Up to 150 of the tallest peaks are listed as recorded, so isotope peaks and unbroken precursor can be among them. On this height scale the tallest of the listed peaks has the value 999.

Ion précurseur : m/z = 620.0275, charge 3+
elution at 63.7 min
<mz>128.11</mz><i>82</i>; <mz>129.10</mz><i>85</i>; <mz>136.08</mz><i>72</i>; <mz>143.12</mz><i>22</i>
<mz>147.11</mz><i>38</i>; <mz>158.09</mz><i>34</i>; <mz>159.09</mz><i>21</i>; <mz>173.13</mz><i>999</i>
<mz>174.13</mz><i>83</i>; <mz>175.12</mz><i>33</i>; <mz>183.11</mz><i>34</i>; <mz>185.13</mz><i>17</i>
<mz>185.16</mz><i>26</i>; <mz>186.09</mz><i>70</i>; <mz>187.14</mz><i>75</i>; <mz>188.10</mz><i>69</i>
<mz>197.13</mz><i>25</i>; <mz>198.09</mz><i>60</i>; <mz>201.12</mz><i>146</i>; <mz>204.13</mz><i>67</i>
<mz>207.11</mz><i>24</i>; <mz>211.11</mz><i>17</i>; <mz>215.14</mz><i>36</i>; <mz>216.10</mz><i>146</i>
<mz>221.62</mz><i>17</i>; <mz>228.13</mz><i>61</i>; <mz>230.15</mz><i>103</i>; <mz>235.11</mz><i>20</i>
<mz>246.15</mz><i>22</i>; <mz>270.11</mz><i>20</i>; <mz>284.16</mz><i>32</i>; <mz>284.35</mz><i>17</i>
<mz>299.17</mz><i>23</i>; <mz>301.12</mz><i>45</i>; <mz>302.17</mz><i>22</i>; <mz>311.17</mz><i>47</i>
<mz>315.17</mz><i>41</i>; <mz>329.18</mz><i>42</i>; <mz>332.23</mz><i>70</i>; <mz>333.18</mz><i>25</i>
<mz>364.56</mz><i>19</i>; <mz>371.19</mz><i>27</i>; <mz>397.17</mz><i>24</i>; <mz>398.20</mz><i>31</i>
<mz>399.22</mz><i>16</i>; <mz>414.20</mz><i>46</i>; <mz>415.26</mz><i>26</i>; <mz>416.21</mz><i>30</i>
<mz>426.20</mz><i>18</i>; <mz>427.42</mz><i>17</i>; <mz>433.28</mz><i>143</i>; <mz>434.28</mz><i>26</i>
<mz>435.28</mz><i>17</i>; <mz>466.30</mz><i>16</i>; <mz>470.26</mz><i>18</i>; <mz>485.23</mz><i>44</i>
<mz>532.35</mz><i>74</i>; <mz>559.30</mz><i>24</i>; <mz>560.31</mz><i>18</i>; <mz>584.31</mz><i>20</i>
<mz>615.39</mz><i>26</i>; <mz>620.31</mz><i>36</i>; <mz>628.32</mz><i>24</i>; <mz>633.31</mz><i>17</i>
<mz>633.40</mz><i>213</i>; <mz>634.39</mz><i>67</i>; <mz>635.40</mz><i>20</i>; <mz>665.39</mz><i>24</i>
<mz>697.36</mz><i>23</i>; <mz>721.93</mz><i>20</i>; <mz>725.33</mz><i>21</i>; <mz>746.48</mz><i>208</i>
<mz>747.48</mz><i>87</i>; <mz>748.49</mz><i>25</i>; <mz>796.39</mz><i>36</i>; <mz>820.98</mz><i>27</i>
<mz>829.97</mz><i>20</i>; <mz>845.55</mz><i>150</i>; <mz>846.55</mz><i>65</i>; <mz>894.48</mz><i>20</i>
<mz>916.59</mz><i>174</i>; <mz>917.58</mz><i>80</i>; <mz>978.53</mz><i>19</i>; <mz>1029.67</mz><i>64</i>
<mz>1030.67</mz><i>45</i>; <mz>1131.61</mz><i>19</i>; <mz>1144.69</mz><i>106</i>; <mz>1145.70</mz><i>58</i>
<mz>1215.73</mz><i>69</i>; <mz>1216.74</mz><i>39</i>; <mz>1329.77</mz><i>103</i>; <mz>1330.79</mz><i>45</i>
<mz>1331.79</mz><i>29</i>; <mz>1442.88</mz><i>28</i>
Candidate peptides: {"SINTLNADLAVITVTKGK": 0.99}
Formula: C81H144N22O27; Calculated mass: 1857.0571 Da; Matched intensity: 81%; Residues whose order the peaks leave open: S1-I2
Identified fragments: y1 +K at 147.11, y2 +G at 204.13, y3 +K at 332.23, y4 +T at 433.28, y5 +V at 532.35, y6 +T at 633.40, y7 +I at 746.48, y8 +V at 845.55, y9 +A at 916.59, y10 +L at 1029.67, y11 +D at 1144.69, y12 +A at 1215.73, y13 +N at 1329.77, y13(2+) at 665.39, y14(2+) +L at 721.93, b2 +SI at 201.12, b3 +N at 315.17, b4 +T at 416.21, y1-H2O at 129.10, y6-H2O at 615.39, b2-H2O at 183.11, b4-H2O at 398.20, a2 at 173.13, internal NA-CO at 158.09, internal LA at 185.13, internal NA at 186.09, internal TL-CO at 187.14, internal NT-CO at 188.10, internal TL-H2O at 197.13, internal NT-H2O at 198.09, internal TL at 215.14, internal NT at 216.10, internal IN at 228.13, internal TK at 230.15, internal TVT-H2O at 284.16, internal LNA at 299.17, internal NAD at 301.12, internal TVT at 302.17, internal INT-H2O at 311.17, internal INT at 329.18, internal ADLA at 371.19, internal LNAD at 414.20, internal ITVT at 415.26, a2 iso1 at 174.13, y4 iso1 at 434.28, y6 iso1 at 634.39, y6 iso2 at 635.40, y7 iso1 at 747.48, y7 iso2 at 748.49, y8 iso1 at 846.55, y9 iso1 at 917.58, y10 iso1 at 1030.67, y11 iso1 at 1145.70, y12 iso1 at 1216.74

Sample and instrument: Sample origin: Coriolopsis gallica. Experimental condition: strain: CLBE55 (BRFM 3473); material: culture supernatant (secretome); medium: M7 medium with 300 µM CuSO4. The protein sample was treated with trypsin for digestion. The instrument was Q Exactive HF.